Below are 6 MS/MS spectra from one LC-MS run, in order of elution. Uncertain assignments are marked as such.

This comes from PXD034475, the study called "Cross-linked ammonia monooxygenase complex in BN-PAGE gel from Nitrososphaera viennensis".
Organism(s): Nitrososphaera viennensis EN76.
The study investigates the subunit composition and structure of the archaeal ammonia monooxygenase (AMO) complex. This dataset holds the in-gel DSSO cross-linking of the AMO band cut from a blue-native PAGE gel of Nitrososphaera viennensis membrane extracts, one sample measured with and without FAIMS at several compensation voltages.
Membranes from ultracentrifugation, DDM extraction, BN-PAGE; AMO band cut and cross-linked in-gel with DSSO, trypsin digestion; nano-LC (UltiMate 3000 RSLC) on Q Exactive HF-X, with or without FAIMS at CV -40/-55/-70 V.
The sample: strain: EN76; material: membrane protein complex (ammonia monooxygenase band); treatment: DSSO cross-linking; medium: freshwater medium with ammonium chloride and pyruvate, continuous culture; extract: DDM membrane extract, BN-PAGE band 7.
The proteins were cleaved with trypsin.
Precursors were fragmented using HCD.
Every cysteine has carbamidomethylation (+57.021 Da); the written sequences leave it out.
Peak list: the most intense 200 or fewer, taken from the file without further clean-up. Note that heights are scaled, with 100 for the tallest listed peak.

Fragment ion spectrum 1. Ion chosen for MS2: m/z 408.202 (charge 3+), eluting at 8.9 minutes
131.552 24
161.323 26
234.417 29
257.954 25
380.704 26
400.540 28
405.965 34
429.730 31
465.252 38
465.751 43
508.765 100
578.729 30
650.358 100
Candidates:
- ESQDLDFAVAK (low, 60%)
Annotation: 650.36 (y6)

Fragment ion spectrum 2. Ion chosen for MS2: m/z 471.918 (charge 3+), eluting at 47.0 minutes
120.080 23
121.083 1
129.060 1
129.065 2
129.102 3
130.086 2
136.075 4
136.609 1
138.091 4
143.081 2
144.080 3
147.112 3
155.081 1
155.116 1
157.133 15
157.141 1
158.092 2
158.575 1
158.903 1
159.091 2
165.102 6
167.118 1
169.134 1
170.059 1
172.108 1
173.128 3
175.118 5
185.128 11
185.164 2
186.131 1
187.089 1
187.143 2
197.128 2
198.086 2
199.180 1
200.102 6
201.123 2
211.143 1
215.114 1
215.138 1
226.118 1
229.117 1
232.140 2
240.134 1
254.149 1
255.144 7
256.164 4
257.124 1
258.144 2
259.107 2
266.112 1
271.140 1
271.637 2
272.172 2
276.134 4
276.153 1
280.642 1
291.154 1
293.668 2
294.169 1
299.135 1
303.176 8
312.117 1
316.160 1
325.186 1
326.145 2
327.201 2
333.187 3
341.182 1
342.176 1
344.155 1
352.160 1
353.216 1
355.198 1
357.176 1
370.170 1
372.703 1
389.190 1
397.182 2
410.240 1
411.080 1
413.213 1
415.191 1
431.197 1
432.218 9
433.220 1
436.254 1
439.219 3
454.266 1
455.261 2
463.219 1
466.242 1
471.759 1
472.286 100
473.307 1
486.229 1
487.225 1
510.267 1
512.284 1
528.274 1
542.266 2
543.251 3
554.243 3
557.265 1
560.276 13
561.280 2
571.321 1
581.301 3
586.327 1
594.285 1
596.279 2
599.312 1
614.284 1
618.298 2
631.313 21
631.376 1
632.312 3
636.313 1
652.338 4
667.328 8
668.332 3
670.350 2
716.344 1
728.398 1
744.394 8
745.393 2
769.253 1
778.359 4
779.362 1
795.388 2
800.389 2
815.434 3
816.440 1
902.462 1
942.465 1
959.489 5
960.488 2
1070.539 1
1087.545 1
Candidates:
- ALAAGAGSALAQEAGR (high, 99%)
Annotation: 175.12 (y1), 232.14 (y2), 303.18 (y3), 432.22 (y4), 560.28 (y5), 280.64 (y5^2), 631.31 (y6), 316.16 (y6^2), 744.39 (y7), 372.70 (y7^2), 815.43 (y8), 902.46 (y9), 959.49 (y10), 1087.55 (y12), 185.13 (b2), 256.16 (b3), 327.20 (b4), 455.26 (b6), 512.28 (b7), 599.31 (b8), 670.35 (b9), 158.09 (y1-NH3), 215.11 (y2-NH3), 415.19 (y4-NH3), 542.27 (y5-H2O), 543.25 (y5-NH3), 271.64 (y5-H2O^2), 614.28 (y6-NH3), 942.47 (y10-NH3), 167.12 (b2-H2O), 581.30 (b8-H2O), 652.34 (b9-H2O), 157.13 (a2), 571.32 (a8), 466.24 (precursor-NH3^3), 129.07 (internal AG), 143.08 (internal AA), 172.11 (internal AQ-CO), 200.10 (internal AQ), 257.12 (internal AGAG), 271.14 (internal AAGA), 186.13 (b2 isotope), 433.22 (y4 isotope), 561.28 (y5 isotope), 632.31 (y6 isotope), 745.39 (y7 isotope), 816.44 (y8 isotope), 960.49 (y10 isotope)

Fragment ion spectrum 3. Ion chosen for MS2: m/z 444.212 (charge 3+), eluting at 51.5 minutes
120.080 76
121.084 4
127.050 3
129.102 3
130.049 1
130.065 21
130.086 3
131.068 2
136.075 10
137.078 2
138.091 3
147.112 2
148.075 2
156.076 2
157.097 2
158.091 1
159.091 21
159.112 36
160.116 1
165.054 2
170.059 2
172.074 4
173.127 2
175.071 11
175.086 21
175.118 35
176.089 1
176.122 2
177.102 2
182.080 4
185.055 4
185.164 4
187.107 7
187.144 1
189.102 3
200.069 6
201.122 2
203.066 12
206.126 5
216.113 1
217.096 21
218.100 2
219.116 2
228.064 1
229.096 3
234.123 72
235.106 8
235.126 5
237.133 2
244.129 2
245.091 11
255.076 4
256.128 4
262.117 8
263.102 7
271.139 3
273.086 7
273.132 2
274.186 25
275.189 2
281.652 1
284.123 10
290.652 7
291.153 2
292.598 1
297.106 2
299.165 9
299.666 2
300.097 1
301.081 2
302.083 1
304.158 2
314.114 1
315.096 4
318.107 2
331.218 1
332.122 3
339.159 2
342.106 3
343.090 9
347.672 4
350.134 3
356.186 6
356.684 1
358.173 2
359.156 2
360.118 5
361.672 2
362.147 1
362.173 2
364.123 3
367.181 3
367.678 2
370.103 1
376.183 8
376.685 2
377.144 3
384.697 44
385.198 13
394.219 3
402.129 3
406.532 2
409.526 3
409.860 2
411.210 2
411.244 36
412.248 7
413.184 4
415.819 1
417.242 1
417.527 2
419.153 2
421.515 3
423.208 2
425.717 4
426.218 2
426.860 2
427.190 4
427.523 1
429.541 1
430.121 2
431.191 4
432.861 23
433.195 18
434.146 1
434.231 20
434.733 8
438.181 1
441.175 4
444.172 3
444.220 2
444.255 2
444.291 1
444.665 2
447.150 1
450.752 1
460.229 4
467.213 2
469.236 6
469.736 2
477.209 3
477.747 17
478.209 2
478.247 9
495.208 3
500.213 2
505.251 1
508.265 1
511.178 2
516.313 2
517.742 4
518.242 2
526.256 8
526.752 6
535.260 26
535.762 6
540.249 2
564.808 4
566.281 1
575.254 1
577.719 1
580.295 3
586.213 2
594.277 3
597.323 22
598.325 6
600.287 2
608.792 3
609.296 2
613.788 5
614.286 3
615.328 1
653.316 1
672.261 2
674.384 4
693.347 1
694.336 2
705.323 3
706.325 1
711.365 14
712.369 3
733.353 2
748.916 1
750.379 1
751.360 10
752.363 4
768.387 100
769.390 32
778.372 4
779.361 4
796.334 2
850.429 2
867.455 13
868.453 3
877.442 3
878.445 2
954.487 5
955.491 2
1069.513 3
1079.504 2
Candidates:
- NFDSVGNWHVR (high, 99%)
Annotation: 175.12 (y1), 274.19 (y2), 411.24 (y3), 206.13 (y3^2), 597.32 (y4), 299.17 (y4^2), 711.37 (y5), 356.19 (y5^2), 768.39 (y6), 384.70 (y6^2), 867.46 (y7), 434.23 (y7^2), 954.49 (y8), 477.75 (y8^2), 1069.51 (y9), 535.26 (y9^2), 608.79 (y10^2), 262.12 (b2), 377.14 (b3), 158.09 (y1-NH3), 394.22 (y3-NH3), 580.30 (y4-NH3), 290.65 (y4-NH3^2), 694.34 (y5-NH3), 347.67 (y5-NH3^2), 751.36 (y6-NH3), 376.18 (y6-NH3^2), 850.43 (y7-NH3), 425.72 (y7-NH3^2), 469.24 (y8-NH3^2), 526.26 (y9-H2O^2), 245.09 (b2-NH3), 360.12 (b3-NH3), 447.15 (b4-NH3), 234.12 (a2), 129.10 (internal VG-CO), 157.10 (internal VG), 159.11 (internal SV-CO), 175.07 (internal DS-CO), 185.06 (internal DS-H2O), 187.11 (internal SV), 203.07 (internal DS), 235.11 (internal FD-CO), 237.13 (internal HV), 244.13 (internal SVG), 263.10 (internal FD), 271.14 (internal VGN), 332.12 (internal FDS-H2O), 350.13 (internal FDS), 358.17 (internal SVGN), 359.16 (internal DSVG), 495.21 (internal GNWH), 120.08 (immonium F), 159.09 (immonium W), 121.08 (immonium F isotope), 160.12 (internal SV-CO isotope), 176.12 (y1 isotope), 235.13 (a2 isotope), 275.19 (y2 isotope), 291.15 (y4-NH3^2 isotope), 299.67 (y4^2 isotope), 356.68 (y5^2 isotope), 376.69 (y6-NH3^2 isotope), 385.20 (y6^2 isotope), 412.25 (y3 isotope), 426.22 (y7-NH3^2 isotope), 434.73 (y7^2 isotope), 469.74 (y8-NH3^2 isotope), 478.25 (y8^2 isotope), 535.76 (y9^2 isotope), 598.33 (y4 isotope), 609.30 (y10^2 isotope), 712.37 (y5 isotope), 752.36 (y6-NH3 isotope), 769.39 (y6 isotope), 868.45 (y7 isotope), 955.49 (y8 isotope)

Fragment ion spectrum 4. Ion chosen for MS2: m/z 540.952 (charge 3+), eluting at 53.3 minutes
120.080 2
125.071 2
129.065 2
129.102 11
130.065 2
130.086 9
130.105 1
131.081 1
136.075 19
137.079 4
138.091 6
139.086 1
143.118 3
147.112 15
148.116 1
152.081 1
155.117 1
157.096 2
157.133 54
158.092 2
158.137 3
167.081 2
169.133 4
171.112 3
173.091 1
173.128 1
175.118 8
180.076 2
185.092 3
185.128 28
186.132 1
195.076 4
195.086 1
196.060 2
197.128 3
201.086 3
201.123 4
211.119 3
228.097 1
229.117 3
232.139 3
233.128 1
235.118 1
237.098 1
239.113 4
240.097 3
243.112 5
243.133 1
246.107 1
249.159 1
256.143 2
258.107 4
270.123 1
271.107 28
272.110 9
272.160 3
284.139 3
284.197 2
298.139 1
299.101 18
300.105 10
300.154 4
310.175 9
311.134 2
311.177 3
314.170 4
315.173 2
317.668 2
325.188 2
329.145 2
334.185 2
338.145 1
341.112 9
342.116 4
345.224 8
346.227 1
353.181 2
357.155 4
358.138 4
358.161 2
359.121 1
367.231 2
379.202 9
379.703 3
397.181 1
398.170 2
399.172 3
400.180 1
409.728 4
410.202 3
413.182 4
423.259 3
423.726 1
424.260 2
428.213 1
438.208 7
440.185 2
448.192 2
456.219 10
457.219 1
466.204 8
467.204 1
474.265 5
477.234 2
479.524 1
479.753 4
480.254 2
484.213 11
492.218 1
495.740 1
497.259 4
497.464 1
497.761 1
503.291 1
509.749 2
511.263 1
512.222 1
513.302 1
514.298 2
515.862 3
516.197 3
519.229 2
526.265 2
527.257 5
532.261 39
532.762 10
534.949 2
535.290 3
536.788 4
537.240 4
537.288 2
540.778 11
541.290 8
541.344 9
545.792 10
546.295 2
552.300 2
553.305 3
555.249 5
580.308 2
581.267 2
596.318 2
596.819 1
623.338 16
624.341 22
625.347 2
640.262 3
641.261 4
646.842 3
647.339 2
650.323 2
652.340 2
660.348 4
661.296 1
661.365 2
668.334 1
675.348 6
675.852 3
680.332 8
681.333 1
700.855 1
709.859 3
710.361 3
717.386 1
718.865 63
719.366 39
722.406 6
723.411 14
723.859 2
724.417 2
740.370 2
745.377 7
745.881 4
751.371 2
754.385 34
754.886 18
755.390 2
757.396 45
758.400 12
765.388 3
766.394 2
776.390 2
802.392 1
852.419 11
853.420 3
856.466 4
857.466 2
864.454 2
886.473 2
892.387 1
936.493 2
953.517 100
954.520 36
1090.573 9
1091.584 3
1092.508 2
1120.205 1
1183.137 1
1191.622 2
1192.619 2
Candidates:
- LASGTTHPVPWELGR (high, 99%)
Annotation: 175.12 (y1), 232.14 (y2), 345.22 (y3), 474.27 (y4), 660.35 (y5), 757.40 (y6), 379.20 (y6^2), 856.47 (y7), 953.52 (y8), 1090.57 (y9), 545.79 (y9^2), 1191.62 (y10), 596.32 (y10^2), 646.84 (y11^2), 675.35 (y12^2), 718.87 (y13^2), 754.39 (y14^2), 185.13 (b2), 272.16 (b3), 668.33 (b7), 765.39 (b8), 864.45 (b9), 158.09 (y1-NH3), 740.37 (y6-NH3), 936.49 (y8-NH3), 536.79 (y9-H2O^2), 709.86 (y13-H2O^2), 745.38 (y14-H2O^2), 650.32 (b7-H2O), 423.73 (b9-H2O^2), 157.13 (a2), 534.95 (precursor-H2O^3), 143.12 (internal LG-CO), 169.13 (internal PV-CO), 171.11 (internal LG), 197.13 (internal PV), 211.12 (internal TH-CO), 228.10 (internal SGT-H2O), 235.12 (internal HP), 239.11 (internal TH), 243.13 (internal EL), 246.11 (internal SGT), 256.14 (internal PW-CO), 284.14 (internal PW), 300.15 (internal ELG), 334.19 (internal HPV), 397.18 (internal GTTH), 413.18 (internal PWE), 526.27 (internal PWEL), 158.14 (a2 isotope), 186.13 (b2 isotope), 346.23 (y3 isotope), 379.70 (y6^2 isotope), 537.29 (y9-H2O^2 isotope), 546.30 (y9^2 isotope), 596.82 (y10^2 isotope), 647.34 (y11^2 isotope), 675.85 (y12^2 isotope), 710.36 (y13-H2O^2 isotope), 719.37 (y13^2 isotope), 745.88 (y14-H2O^2 isotope), 754.89 (y14^2 isotope), 755.39 (y14^2 2nd isotope), 758.40 (y6 isotope), 766.39 (b8 isotope), 857.47 (y7 isotope), 954.52 (y8 isotope), 1091.58 (y9 isotope), 1192.62 (y10 isotope)

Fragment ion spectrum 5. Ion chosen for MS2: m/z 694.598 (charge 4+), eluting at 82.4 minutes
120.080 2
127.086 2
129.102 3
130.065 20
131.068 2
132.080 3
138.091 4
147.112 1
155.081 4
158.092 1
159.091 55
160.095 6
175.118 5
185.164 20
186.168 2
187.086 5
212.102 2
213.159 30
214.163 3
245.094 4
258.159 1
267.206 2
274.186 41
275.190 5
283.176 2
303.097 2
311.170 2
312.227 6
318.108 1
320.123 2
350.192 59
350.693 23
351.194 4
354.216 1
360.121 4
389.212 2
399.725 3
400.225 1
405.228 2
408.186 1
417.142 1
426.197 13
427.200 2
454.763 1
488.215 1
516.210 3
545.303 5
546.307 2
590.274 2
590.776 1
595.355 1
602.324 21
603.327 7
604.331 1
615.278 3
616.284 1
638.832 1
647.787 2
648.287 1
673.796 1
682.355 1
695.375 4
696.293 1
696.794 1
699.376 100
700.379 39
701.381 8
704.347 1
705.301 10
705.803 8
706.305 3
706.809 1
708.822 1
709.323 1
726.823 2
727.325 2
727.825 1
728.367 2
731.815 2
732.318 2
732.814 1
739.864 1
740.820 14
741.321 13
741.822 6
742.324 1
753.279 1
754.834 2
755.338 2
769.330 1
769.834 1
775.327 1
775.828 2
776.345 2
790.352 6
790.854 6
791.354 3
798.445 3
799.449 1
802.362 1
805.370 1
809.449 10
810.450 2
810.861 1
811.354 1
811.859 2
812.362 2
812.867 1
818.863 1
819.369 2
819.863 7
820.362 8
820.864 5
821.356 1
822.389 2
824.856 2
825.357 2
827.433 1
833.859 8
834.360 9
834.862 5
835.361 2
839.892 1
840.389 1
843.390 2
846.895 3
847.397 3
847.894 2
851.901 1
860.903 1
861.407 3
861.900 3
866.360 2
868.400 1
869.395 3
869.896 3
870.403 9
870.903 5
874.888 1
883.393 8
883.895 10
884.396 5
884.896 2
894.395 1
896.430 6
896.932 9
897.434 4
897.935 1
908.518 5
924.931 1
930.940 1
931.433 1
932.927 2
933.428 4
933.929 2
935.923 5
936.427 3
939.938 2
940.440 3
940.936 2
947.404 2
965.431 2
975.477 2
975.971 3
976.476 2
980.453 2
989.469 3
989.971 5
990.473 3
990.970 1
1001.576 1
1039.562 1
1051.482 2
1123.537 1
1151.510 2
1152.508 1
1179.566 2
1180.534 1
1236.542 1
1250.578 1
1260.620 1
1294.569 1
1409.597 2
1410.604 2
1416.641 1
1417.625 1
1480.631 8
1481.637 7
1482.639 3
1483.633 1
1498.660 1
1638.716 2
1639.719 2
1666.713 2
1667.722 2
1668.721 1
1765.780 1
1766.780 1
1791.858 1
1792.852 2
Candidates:
- VIVPM[Oxidation]DGVVLDHAQDDAWVPGGVDVR (fairly high, 90%)
Annotation: 175.12 (y1), 274.19 (y2), 389.21 (y3), 545.30 (y5), 602.32 (y6), 699.38 (y7), 350.19 (y7^2), 798.45 (y8), 399.73 (y8^2), 213.16 (b2), 312.23 (b3), 728.37 (b7), 827.43 (b8), 1791.86 (b17), 896.43 (b17^2), 989.47 (b18^2), 158.09 (y1-NH3), 682.36 (y7-NH3), 851.90 (b16-H2O^2), 185.16 (a2), 127.09 (internal PG-CO), 155.08 (internal PG), 212.10 (internal PGG), 245.09 (internal PM[Oxidation]), 311.17 (internal VPGG), 360.12 (internal PM[Oxidation]D), 417.14 (internal PM[Oxidation]DG), 426.20 (internal PGGVD), 516.21 (internal PM[Oxidation]DGV), 615.28 (internal PM[Oxidation]DGVV), 159.09 (immonium W), 160.10 (immonium W isotope), 186.17 (a2 isotope), 214.16 (b2 isotope), 275.19 (y2 isotope), 350.69 (y7^2 isotope), 351.19 (y7^2 2nd isotope), 400.23 (y8^2 isotope), 427.20 (internal PGGVD isotope), 546.31 (y5 isotope), 603.33 (y6 isotope), 604.33 (y6 2nd isotope), 616.28 (internal PM[Oxidation]DGVV isotope), 700.38 (y7 isotope), 701.38 (y7 2nd isotope), 799.45 (y8 isotope), 896.93 (b17^2 isotope), 897.43 (b17^2 2nd isotope), 897.94 (b17^2 3rd isotope), 989.97 (b18^2 isotope), 990.47 (b18^2 2nd isotope), 990.97 (b18^2 3rd isotope), 1792.85 (b17 isotope)
Probable second peptide in the scan: LVRPEVDVMCTAFHDNEETFLKK (4+), giving 147.11 (y1), 595.36 (b5), 809.45 (b7), 908.52 (b8), 1039.56 (b9), 1260.62 (y10)

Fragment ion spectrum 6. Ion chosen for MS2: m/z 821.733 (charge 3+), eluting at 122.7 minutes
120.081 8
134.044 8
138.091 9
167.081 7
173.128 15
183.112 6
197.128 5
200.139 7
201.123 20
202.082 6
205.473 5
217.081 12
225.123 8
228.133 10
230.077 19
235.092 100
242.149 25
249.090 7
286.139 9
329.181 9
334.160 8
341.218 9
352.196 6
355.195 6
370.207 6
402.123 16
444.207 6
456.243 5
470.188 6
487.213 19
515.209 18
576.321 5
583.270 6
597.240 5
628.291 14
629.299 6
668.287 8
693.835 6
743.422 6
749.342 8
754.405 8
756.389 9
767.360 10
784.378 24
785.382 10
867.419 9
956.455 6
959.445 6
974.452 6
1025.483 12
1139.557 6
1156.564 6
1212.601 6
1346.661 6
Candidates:
- AGLVDDSTMDAVVKQIAASGGLETD (fairly high, 90%)
Annotation: 134.04 (y1), 235.09 (y2), 242.15 (b3), 341.22 (b4), 456.24 (b5), 217.08 (y2-H2O), 1156.56 (b24-H2O^2), 202.08 (internal SGG), 228.13 (internal GGL), 286.14 (internal DAV)